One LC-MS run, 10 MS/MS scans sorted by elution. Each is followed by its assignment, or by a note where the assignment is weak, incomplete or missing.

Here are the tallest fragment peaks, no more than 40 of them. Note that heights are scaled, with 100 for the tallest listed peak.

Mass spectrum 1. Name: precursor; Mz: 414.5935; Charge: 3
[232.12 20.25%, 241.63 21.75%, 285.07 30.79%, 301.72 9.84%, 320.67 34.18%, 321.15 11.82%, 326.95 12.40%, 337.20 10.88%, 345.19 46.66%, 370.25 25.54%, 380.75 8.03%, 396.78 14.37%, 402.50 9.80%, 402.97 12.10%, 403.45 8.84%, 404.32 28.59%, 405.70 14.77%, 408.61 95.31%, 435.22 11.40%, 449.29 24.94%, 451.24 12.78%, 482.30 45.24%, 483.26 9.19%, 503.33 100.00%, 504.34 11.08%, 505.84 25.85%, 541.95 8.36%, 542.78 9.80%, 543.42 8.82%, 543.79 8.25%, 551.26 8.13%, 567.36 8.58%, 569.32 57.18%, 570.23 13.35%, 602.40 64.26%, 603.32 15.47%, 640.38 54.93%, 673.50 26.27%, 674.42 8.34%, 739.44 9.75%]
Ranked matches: {"[TMTpro]-VVVASHLGR": "90%"}
Peak annotations:
232.12,y(2)
241.63,y(4)++
285.07,y(5)++
320.67,y(6)++
337.20,b(4)++
345.19,y(3)
370.25,y(7)++
380.75,b(5)++
404.32,b(1)
408.61,p-H2O+++
449.29,b(6)++
482.30,y(4)
483.26,y(4) 13C
503.33,b(2)
504.34,b(2) 13C
505.84,b(7)++
569.32,y(5)
570.23,y(5) 13C
602.40,b(3)
603.32,b(3) 13C
640.38,y(6)
673.50,b(4)
674.42,b(4) 13C
739.44,y(7)

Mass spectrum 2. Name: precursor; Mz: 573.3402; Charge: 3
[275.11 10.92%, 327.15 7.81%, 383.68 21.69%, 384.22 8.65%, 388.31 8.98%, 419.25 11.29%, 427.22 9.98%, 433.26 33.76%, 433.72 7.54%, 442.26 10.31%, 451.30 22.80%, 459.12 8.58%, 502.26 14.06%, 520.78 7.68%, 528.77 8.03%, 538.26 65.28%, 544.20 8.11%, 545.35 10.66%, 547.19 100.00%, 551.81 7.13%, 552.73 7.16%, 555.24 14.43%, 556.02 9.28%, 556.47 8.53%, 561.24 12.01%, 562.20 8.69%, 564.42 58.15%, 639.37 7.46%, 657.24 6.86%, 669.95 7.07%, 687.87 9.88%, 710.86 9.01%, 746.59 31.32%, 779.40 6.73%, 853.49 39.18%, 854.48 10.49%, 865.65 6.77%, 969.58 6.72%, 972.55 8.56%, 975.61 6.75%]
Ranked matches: {"[TMTpro]-HPNIVPVLASGPGR": "55%", "anything else": "45%"}
Peak annotations:
327.15,b(3)++
383.68,b(4)++
427.22,y(9)++
433.26,b(5)++
442.26,b(1)
544.20,y(6)
657.24,y(7)
853.49,y(9)
854.48,y(9) 13C
865.65,b(5)

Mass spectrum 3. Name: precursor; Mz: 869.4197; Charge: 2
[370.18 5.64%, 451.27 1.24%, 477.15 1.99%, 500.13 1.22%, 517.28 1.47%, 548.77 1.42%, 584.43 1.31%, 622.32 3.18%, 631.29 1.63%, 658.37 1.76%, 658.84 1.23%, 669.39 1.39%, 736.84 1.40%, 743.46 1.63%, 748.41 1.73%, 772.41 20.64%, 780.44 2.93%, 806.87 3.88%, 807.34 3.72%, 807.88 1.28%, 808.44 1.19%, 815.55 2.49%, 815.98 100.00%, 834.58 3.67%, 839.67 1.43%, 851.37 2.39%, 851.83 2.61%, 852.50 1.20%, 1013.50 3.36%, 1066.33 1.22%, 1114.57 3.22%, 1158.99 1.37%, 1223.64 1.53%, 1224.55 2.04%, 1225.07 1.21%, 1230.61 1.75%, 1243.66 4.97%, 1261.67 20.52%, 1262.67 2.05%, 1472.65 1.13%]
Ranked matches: no peptide assigned

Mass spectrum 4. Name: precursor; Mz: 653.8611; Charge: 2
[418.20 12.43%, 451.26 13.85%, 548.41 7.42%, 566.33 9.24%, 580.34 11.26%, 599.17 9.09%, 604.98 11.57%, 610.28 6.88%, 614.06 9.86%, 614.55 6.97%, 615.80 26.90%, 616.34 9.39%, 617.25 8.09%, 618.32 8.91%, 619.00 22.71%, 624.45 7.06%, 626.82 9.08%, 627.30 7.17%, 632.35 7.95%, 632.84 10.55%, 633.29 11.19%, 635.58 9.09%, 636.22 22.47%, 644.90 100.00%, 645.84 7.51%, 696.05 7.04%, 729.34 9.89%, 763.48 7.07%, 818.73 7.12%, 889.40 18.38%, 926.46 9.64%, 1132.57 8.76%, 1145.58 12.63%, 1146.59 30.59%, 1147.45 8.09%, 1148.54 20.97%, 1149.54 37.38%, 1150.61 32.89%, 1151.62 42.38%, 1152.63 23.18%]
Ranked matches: unassigned

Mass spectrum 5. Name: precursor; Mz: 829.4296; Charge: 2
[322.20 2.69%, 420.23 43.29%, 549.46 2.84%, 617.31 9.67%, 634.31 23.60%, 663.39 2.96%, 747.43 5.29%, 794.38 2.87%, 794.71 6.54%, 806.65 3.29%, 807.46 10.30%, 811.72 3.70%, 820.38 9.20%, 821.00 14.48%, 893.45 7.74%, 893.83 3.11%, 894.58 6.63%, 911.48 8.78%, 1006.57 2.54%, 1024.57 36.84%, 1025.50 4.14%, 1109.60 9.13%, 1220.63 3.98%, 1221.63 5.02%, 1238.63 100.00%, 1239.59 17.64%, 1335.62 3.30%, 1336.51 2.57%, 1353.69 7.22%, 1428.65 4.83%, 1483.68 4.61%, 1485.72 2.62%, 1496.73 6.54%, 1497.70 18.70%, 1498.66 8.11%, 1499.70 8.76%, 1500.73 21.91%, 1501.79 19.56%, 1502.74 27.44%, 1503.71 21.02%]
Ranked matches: no reliable match

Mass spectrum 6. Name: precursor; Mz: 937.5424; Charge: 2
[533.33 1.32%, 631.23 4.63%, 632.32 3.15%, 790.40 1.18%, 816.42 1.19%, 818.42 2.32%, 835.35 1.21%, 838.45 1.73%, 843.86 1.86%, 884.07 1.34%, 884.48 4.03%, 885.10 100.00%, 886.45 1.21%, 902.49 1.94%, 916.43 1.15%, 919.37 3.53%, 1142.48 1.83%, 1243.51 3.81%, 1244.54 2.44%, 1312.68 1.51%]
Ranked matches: unidentified

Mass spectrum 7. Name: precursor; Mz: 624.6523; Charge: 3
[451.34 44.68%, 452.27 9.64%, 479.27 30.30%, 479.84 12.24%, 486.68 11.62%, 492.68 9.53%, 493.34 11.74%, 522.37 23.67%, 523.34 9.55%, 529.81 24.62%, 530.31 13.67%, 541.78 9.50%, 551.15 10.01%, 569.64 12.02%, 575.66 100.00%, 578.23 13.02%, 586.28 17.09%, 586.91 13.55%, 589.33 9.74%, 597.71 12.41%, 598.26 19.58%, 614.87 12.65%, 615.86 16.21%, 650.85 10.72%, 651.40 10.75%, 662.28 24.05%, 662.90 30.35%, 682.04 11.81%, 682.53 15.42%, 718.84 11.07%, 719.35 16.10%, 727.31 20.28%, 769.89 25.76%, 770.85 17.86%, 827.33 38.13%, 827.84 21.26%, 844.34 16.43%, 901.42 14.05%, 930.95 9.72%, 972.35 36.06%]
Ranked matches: unassigned

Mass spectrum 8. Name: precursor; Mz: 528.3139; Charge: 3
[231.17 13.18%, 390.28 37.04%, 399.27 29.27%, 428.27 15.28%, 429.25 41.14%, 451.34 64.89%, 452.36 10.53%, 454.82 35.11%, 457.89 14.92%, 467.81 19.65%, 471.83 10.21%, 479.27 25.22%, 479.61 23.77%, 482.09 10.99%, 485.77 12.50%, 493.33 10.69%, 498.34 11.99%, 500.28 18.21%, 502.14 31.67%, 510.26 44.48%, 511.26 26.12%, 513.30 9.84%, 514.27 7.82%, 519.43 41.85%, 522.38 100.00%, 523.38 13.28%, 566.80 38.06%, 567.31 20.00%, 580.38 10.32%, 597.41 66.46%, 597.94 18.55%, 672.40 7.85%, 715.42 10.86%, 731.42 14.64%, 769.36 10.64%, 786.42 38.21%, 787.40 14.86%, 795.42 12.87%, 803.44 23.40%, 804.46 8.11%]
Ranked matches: not identified

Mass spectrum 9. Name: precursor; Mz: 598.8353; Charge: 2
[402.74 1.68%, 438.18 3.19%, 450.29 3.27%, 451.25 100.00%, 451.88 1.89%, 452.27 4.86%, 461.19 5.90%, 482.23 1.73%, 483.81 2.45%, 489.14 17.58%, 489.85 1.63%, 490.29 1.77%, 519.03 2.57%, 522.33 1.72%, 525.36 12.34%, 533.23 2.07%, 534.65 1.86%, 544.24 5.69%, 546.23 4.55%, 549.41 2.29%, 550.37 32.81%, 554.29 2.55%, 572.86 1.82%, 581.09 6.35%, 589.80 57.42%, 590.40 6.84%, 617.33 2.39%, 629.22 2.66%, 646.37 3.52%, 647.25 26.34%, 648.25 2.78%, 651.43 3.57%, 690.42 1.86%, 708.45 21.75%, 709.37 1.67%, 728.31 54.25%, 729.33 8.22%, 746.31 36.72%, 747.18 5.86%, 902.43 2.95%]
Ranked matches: none found

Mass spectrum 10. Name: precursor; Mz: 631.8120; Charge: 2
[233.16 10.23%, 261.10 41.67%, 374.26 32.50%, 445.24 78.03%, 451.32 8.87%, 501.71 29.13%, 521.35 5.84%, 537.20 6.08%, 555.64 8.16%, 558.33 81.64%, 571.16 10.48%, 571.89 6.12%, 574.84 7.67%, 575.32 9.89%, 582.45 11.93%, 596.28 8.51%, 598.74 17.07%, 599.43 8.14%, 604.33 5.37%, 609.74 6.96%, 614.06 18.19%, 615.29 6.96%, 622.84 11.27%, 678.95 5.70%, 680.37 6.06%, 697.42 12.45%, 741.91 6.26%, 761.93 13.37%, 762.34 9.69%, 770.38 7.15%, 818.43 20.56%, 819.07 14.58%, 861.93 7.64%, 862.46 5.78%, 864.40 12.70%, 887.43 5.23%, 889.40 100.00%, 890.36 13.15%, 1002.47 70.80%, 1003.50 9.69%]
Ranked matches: unknown

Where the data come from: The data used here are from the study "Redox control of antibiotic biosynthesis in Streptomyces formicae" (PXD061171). Material from Streptomyces formicae was analysed. Recorded for this sample: material: whole-cell biomass; medium: SFM agar; time: 5 days growth. The peptides come from proteins digested with trypsin. Fragmentation: CID; instrument: Orbitrap Eclipse. Fragment m/z values are accurate only to about 0.5.